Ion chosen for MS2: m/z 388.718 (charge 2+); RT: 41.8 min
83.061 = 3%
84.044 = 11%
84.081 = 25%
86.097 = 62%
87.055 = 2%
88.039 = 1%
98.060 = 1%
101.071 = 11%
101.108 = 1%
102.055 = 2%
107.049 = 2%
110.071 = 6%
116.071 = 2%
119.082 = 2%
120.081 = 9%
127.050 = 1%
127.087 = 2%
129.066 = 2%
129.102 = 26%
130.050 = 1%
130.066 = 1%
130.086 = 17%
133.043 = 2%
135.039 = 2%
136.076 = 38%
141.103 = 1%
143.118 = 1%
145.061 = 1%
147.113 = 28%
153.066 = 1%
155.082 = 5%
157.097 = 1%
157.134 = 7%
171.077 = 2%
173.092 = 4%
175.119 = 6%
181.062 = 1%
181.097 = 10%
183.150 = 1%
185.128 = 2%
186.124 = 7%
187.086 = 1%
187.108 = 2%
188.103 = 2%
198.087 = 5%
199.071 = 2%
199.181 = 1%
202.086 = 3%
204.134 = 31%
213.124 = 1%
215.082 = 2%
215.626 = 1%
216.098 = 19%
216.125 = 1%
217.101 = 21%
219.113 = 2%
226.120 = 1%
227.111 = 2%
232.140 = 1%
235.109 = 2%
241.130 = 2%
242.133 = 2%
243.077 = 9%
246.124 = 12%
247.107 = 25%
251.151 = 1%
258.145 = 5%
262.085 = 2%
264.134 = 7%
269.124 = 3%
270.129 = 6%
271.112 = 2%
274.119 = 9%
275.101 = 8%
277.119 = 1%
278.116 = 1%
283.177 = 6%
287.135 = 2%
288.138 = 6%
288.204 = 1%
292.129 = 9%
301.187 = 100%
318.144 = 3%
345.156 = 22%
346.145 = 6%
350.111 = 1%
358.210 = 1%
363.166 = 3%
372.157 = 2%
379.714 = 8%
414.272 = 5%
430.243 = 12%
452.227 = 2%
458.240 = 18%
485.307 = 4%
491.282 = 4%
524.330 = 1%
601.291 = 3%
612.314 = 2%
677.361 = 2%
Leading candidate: QYAIPGK - 99%
Bonds covered: 5 of 6; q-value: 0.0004; Observed mass: 775.421 Da
Explained peaks: 301.187 (y3); 86.097 (L/I immonium); 136.076 (Y immonium); 204.134 (y2); 147.113 (y1); 129.102 (y1-H2O); 84.081 (K-NH3 immonium); 345.156 (b3-H2O); 458.240 (b4-H2O); 130.086 (y1-NH3); 101.071 (a1); 84.044 (Q-NH3 immonium); 292.129 (b2); 274.119 (b2-H2O); 275.101 (b2-NH3); 379.714 (parent-H2O²⁺); 264.134 (a2); 157.134 (int. AI-CO); 186.124 (y2-H2O); 283.177 (y3-H2O); 155.082 (int. PG); 414.272 (y4); 485.307 (y5); 363.166 (b3); 185.128 (int. AI); 127.087 (int. PG-CO); 235.109 (int. YA); 612.314 (b6-H2O); 187.108 (y2-NH3); 101.108 (K immonium)

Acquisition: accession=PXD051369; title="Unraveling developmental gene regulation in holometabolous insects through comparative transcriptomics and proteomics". Sample from Bombyx mori. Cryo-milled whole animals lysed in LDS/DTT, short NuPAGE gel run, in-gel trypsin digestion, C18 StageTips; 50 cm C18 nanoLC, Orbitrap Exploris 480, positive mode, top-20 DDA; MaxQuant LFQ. Sample conditions: material: whole animal; time: egg, freshly laid (white); stage: egg. Digest: trypsin. Instrument: Orbitrap Exploris 480; fragmentation: HCD.